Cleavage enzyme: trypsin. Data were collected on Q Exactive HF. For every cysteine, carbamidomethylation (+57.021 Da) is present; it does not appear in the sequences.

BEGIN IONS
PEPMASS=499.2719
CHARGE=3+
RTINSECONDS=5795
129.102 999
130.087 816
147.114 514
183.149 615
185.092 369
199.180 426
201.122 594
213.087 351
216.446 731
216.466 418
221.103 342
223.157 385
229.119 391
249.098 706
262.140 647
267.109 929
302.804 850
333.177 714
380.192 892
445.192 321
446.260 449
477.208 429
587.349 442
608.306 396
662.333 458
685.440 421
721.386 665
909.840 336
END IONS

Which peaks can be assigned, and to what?
m/z 147.114: y1+
m/z 262.140: y2+
m/z 333.177: y3+
m/z 446.260: y4+
m/z 662.333: y6+
m/z 721.386: b6+
m/z 129.102: y1-H2O+
m/z 130.087: y1-NH3+
m/z 199.180: a2+
m/z 380.192: LEH internal
m/z 445.192: DITD internal

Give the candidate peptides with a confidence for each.
ILEHLDITDIADK (very strong, 98%)

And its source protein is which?
Arginine--tRNA ligase (argS, B4ETN5, Proteus mirabilis), residues 62 to 74.